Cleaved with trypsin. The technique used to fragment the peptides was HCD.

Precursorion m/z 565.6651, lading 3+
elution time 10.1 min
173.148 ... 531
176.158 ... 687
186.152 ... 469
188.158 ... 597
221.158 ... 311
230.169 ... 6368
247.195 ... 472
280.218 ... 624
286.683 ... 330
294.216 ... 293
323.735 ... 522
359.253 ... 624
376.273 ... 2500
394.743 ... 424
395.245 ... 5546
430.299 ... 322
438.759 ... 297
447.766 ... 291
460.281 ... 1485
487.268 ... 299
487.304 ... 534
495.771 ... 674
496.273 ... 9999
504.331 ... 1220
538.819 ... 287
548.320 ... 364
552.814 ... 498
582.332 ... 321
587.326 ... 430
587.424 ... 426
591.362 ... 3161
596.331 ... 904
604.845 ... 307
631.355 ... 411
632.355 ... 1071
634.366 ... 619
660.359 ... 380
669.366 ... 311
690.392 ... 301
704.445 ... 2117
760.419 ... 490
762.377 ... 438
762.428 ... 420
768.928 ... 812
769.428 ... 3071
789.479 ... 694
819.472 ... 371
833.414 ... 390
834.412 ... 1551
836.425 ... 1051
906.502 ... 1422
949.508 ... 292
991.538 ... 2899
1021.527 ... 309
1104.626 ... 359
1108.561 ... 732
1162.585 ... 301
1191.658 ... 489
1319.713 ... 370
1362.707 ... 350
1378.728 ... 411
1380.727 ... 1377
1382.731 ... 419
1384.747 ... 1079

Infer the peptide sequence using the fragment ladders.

Precursor (3+) at m/z 565.6651: neutral mass 1693.973 Da.

With water plus a proton (19.018) as the starting point, the y ladder from the C-terminus reads:
y1 376.273: +357.255 = K(+229.16)
y2 504.331: +128.058 = Q
y3 591.362: +87.031 = S
y4 704.445: +113.083 = L/I
y5 819.472: +115.027 = D
y6 906.502: +87.030 = S
y7 1021.527: +115.025 = D
y8 1108.561: +87.034 = S
Last y -> MH+ (whole peptide): 586.42 = K(+229.16) with the terminal +229.16

b series | from N-terminus | start H+ (1.007):
b1 587.424: +586.417 = K(+229.16) with the terminal +229.16
b3 789.479: +202.055 = perhaps D + S (order unknown)
b5 991.538: +202.059 = perhaps A + M, or D + S (order unknown)
b6 1104.626: +113.088 = L/I
b7 1191.658: +87.032 = S
b8 1319.713: +128.055 = Q
End of the b ladder to MH+ - H2O: 357.26 = K(+229.16)

Peptide matched to the spectrum: (tmt)-K(tmt)SDSDISQK(tmt), computed mass 1693.982 Da. These steps cannot tell L from I.

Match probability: 99%
Fragment annotation: 376.273 y1 +K(tmt), 504.331 y2 +Q, 591.362 y3 +S, 704.445 y4 +I, 819.472 y5 +D, 906.502 y6 +S, 1021.527 y7 +D, 1108.561 y8 +S, 587.424 b1 +(tmt)-K(tmt), 294.216 b1++, 789.479 b3 +SD, 395.245 b3++, 438.759 b4++ +S, 991.538 b5 +D, 496.273 b5++, 1104.626 b6 +I, 552.814 b6++, 1191.658 b7 +S, 596.331 b7++, 1319.713 b8 +Q, 660.359 b8++, 487.304 y2-NH3, 487.268 b5-H2O++, 587.326 b7-H2O++, 230.169 whole tag